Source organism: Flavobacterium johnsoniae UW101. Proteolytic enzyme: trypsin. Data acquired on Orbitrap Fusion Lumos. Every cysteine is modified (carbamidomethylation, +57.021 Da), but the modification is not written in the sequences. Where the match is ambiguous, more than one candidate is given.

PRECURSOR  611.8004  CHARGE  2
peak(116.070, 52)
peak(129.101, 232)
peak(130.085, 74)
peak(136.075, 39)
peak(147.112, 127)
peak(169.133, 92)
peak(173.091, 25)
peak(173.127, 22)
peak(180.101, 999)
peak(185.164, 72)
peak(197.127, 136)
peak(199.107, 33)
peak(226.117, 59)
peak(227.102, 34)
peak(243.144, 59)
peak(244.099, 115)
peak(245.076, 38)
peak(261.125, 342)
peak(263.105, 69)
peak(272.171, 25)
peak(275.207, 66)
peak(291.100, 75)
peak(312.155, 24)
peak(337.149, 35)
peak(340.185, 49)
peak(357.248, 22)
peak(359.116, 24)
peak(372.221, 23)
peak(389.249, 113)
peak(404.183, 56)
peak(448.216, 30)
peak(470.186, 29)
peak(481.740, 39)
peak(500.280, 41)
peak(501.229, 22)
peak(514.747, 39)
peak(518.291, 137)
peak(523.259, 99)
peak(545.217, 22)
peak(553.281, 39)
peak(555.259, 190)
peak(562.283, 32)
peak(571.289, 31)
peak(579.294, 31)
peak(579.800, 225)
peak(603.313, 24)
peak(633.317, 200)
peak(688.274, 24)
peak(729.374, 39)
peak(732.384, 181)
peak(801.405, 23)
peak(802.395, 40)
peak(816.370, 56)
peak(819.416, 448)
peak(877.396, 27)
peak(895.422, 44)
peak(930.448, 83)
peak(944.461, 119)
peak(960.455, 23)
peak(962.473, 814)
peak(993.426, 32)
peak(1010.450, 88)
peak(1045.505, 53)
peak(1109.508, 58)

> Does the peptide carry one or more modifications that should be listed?
Yes. Modification(s): oxidation on M2 and methylation on E3.

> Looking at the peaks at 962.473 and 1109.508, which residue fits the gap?
Taking the difference yields 147.035, in agreement with methionine (M) with oxidation, residue mass 147.035.

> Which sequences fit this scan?
1. LM[+15.9949]E[+14.0157]SVDENKK (0.90)

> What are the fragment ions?
147.112	y1
275.207	y2
389.249	y3
518.291	y4
633.317	y5
732.384	y6
819.416	y7
962.473	y8
481.740	y8^2+
1109.508	y9
555.259	y9^2+
261.125	b2
404.183	b3
129.101	y1-H2O
130.085	y1-NH3
372.221	y3-NH3
500.280	y4-H2O
801.405	y7-H2O
802.395	y7-NH3
944.461	y8-H2O
1045.505	y9-CH4SO
523.259	y9-CH4SO^2+
197.127	b2-CH4SO
340.185	b3-CH4SO
579.800	p-CH4SO^2+
243.144	int NK
245.076	int DE
263.105	int M[+15.9949]E[+14.0157]-CO
291.100	int M[+15.9949]E[+14.0157]
359.116	int DEN

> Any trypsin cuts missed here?
Uncut after K9; total 1.

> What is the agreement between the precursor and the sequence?
-4.0 ppm, based on a calculated m/z of 611.8028.

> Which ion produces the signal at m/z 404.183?
The signal at m/z 404.183 corresponds to b3, namely the first 3 residues (LME), charge 1+.

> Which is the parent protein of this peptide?
Transcriptional regulator, XRE family (Fjoh_3720, A5FDI5), residues 106 to 115.